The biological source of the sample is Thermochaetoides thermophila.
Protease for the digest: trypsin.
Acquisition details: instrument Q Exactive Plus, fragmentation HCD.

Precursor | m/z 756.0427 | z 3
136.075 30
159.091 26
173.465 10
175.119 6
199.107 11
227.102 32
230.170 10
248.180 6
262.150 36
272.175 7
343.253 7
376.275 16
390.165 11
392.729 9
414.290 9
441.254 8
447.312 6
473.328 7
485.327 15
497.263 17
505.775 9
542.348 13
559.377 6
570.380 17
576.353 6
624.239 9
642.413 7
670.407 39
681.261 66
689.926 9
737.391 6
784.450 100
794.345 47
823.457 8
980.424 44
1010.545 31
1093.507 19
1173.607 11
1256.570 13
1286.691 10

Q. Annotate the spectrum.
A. {"175.119": "y1 +R", "262.150": "y2 +S", "624.239": "y5 +C[+57.0215]SD", "681.261": "y6 +G", "794.345": "y7 +I", "980.424": "y8 +W", "1093.507": "y9 +L", "1256.570": "y10 +Y", "343.253": "b1 +[+229.1629]-L", "414.290": "b2 +A", "485.327": "b3 +A", "542.348": "b4 +G", "670.407": "b5 +Q", "784.450": "b6 +N", "1010.545": "b8 +PE", "1173.607": "b9 +Y", "1286.691": "b10 +L", "642.413": "a5", "199.107": "internal-PE-CO", "227.102": "internal-PE", "390.165": "internal-PEY", "136.075": "imm(Y)", "159.091": "imm(W)", "230.170": "intact tag"}

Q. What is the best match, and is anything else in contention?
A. [+229.1629]-LAAGQNPEYLWIGC[+57.0215]SDSR - confident

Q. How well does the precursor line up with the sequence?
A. Since the calculated m/z is 756.0423, the error works out to +0.5 ppm.

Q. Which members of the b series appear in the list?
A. b1, b2, b3, b4, b5, b6, b8, b9 and b10.